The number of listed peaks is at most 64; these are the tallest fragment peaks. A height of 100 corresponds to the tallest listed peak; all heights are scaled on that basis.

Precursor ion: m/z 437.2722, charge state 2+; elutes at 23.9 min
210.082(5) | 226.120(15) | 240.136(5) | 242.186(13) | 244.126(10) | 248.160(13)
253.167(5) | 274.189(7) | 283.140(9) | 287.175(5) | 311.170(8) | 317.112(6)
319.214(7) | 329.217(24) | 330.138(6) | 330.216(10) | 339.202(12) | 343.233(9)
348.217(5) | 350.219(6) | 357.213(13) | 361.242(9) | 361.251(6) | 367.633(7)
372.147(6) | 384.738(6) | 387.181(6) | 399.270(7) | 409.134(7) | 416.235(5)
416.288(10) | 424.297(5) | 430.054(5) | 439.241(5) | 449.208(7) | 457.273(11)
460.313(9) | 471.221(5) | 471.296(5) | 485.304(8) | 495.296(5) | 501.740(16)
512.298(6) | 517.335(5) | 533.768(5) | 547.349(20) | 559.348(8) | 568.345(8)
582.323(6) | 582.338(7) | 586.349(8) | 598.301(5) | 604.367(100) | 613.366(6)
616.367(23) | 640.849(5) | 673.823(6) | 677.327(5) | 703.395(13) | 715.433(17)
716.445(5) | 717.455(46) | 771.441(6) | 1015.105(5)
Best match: GVIGSVIKT
Estimated confidence: 99%
Monoisotopic mass: 872.5331 Da | Matched intensity: 38% | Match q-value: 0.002 | Specificity: one end was not made by the enzyme
Marked peaks:
242.186: a3
248.160: y2
343.233: y3-H2O
350.219: y7-H2O²⁺
357.213: int(VIGS)
361.242: y3
460.313: y4
495.296: b6-H2O
547.349: y5
586.349: y6-H2O
604.367: y6
717.455: y7

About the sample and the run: Acquired on timsTOF Pro.